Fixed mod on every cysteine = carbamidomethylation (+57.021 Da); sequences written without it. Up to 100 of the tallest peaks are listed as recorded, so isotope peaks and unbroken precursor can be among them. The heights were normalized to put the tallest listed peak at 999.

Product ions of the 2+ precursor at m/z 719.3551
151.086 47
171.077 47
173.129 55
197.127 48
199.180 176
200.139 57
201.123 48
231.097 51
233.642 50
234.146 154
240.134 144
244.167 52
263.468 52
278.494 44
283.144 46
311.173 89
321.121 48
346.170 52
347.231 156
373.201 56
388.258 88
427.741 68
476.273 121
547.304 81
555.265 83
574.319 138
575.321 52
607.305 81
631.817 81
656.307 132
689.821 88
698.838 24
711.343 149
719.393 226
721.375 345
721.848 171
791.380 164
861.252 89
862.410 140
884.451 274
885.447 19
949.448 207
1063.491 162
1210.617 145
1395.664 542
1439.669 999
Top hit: [-17.0265]-QKNEAYFADLGAK
Probability correct: 90%
Modifications: cyclisation to pyroglutamate on the N-terminus
Monoisotopic mass: 1436.6936 Da
Error: +1.4 ppm
Share of listed intensity explained: 13%
Bond coverage: 4 of 12
Protein match: Age3p (AGE3, A0A1D8PCP6)
Taxon: Candida albicans
Assignments:
y2-18	200.139
y2-17	201.123
b2	240.134
y4	388.258
y6	574.319
y6 isotope	575.321
y8	884.451
y8 isotope	885.447

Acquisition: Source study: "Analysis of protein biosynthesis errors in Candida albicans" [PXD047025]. The sample comes from Candida albicans. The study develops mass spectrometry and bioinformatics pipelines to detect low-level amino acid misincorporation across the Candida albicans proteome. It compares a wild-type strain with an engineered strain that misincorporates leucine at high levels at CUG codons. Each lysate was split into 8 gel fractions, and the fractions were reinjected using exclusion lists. The sample: strain: T0; genotype: wild type; material: cells; medium: YPD; time: exponential phase (OD 1.0-1.5). The proteins underwent trypsin digestion. Spectrometer: Q Exactive.